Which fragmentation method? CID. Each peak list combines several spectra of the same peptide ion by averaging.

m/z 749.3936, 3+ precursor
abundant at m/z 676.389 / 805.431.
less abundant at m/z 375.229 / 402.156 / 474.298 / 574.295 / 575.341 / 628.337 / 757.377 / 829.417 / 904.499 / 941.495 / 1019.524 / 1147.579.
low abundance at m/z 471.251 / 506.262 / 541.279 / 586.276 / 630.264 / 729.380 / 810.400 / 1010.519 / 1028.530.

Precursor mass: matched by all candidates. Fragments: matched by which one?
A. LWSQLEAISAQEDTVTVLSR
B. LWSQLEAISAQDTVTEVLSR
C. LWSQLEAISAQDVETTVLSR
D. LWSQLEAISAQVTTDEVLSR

Option C.

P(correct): 99%
Peak annotations: 375.23 y_3, 402.16 int(SAQD), 474.30 y_4, 574.30 y_10²⁺, 575.34 y_5, 628.34 b_5, 676.39 y_6, 729.38 a_6, 757.38 b_6, 805.43 y_7, 810.40 b_7-H2O, 904.50 y_8, 941.50 b_8, 1010.52 b_9-H2O, 1019.52 y_9, 1028.53 b_9, 1147.58 y_10